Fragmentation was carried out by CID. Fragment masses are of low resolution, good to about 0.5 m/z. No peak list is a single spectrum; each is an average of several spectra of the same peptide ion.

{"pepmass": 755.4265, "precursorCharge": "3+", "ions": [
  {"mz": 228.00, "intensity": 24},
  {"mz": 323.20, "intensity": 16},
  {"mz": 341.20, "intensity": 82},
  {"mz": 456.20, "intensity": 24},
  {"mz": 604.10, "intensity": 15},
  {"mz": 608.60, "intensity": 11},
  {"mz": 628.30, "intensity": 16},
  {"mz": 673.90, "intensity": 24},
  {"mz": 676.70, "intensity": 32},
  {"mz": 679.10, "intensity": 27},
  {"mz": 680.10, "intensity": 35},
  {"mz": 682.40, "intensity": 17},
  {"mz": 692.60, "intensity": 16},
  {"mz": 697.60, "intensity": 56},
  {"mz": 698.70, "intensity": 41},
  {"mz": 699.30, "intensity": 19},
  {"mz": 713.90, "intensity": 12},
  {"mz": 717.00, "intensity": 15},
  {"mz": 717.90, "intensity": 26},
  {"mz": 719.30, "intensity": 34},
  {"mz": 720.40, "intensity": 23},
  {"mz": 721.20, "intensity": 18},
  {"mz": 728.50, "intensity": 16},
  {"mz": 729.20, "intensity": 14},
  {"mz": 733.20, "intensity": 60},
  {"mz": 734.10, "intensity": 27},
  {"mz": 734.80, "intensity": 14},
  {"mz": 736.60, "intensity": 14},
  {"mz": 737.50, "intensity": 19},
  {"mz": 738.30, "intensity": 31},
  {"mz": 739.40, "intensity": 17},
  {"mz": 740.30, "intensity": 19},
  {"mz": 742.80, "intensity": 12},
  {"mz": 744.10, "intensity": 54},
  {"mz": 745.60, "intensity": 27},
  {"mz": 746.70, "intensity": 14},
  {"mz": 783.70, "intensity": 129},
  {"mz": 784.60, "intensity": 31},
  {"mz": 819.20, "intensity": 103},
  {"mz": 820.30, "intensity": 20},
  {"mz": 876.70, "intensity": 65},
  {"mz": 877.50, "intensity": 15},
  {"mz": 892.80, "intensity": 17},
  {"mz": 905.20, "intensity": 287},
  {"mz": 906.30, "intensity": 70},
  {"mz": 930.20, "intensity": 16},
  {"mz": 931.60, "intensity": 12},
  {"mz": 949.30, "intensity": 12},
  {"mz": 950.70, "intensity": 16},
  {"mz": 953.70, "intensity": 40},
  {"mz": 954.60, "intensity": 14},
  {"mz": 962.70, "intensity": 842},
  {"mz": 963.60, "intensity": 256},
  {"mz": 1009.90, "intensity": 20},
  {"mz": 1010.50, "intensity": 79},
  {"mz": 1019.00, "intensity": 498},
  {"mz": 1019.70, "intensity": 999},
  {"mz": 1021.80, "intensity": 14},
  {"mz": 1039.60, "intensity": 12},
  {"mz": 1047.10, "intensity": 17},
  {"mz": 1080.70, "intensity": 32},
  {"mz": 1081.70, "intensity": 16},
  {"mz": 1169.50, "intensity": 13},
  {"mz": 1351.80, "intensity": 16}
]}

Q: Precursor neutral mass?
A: Subtract 1.00728 from the m/z and multiply the result by 3: 2263.258 Da.

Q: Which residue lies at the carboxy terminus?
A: Lysine (K)

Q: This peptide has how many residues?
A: Its length is 22 residues.

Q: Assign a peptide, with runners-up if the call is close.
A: NLLDGDATLPAIVLLHGLFGSK
ID confidence: 99%

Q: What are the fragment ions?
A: 745.60 = y7; 676.70 = y13++; 733.20 = y14++; 783.70 = y15++; 819.20 = y16++; 876.70 = y17++; 962.70 = y19++; 1019.00 = y20++; 228.00 = b2; 341.20 = b3; 456.20 = b4; 1010.50 = b10; 905.20 = y18++ or b18-H2O++; 746.70 = y7 isotope

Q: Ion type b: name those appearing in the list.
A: b2, b3, b4 and b10.

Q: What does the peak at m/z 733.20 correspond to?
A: The ion at m/z 733.20 is y14++, corresponding to the last 14 residues (LPAIVLLHGLFGSK), charge 2+.

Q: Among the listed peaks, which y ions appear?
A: y7, y13, y14, y15, y16, y17, y19 and y20.